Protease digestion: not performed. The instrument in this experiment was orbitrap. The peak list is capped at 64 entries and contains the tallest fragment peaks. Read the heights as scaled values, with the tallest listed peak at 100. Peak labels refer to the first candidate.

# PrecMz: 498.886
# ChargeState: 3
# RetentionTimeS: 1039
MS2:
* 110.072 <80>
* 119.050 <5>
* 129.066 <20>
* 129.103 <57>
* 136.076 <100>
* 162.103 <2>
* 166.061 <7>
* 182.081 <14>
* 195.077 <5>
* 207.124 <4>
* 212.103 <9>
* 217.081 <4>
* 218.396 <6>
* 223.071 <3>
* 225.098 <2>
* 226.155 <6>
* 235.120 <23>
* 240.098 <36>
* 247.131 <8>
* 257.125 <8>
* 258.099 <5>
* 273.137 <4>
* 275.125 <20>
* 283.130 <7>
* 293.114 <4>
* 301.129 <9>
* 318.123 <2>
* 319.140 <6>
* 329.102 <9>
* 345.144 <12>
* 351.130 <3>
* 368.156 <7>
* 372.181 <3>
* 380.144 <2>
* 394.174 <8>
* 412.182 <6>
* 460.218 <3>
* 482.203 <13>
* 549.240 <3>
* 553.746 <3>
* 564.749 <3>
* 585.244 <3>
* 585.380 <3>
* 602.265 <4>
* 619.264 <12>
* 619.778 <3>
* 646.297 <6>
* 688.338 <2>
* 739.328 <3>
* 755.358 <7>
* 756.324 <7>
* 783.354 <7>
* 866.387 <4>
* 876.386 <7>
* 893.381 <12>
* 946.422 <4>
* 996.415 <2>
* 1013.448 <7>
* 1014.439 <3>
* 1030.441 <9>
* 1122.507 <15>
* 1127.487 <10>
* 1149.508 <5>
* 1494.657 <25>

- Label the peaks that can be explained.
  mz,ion
110.07,immonium H
136.08,immonium Y
182.08,y1
207.12,int. PH-28
212.10,a2
223.07,b2-17
235.12,int. PH
240.10,b2
247.13,int. HH-28
257.13,int. QQ
273.14,int. HY-28
275.13,int. HH
301.13,int. HY
345.14,y2
351.13,b3-17
368.16,b3
372.18,int. PHH
412.18,int. HHH
482.20,y3
549.24,int. HHHH
585.24,b5-17
602.27,b5
619.26,y4
646.30,int. PHHHH
739.33,b6
756.32,y5
783.35,int. PHHHHH
876.39,b7
893.38,y6
996.42,b8-17
1013.45,b8
1030.44,y7
1127.49,y8

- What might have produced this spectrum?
  #1 [-17.0265]-QQQPHHHHHYY [high]

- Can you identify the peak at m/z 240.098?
  Ion b2 is the peak at m/z 240.098: the first 2 residues (QQ), charge 1+.

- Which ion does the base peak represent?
  That peak, m/z 136.076, is immonium Y: the immonium ion of tyrosine.